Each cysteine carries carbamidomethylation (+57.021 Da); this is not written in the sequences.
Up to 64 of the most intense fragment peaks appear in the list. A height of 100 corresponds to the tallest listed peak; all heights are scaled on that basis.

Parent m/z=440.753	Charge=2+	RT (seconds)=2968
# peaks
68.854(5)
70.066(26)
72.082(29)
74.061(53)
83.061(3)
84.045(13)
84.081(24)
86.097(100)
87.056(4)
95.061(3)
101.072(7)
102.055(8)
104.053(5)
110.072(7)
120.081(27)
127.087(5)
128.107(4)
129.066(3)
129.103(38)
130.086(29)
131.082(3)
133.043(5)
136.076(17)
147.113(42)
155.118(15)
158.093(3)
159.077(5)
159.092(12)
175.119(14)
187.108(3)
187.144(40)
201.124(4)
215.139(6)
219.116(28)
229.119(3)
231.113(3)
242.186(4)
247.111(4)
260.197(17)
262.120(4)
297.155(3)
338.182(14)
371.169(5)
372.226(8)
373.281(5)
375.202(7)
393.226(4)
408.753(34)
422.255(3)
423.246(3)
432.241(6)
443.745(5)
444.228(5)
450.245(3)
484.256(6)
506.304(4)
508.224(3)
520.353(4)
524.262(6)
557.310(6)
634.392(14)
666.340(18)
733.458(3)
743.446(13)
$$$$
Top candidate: M(ox)VNFLLK
Certainty: very strong, 99%
PTMs: oxidation on M1 | Formula: C41H69N9O10S | Monoisotopic mass: 879.4888 Da | Matched intensity: 55% | Bond coverage: 6 of 6 | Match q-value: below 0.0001 | Residues the ladder does not order: none
Annotated peaks: 72.082 V immonium; 84.081 K-NH3 immonium; 86.097 L/I immonium; 87.056 N immonium; 104.053 M immonium; 120.081 F immonium; 129.103 y1-H2O; 130.086 y1-NH3; 147.113 y1; 219.116 a2; 242.186 y2-H2O; 247.111 b2; 260.197 y2; 297.155 b3-CH4SO; 373.281 y3; 375.202 internal-NFL; 408.753 parent-CH4SO++; 432.241 parent-NH3++; 444.228 b4-CH4SO; 508.224 b4; 520.353 y4; 557.310 b5-CH4SO; 634.392 y5; 733.458 y6

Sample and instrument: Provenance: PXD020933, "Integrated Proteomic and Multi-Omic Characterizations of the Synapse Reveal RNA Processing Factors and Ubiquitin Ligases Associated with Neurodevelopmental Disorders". The study's record names Homo sapiens and Mus musculus. Sample conditions: strain: hiPSC-derived induced neurons; material: induced neurons; time: 3 weeks; extract: postsynaptic density fraction. The proteins underwent trypsin digestion. The peptide ions were fragmented by HCD; the mass spectrometer was Q Exactive.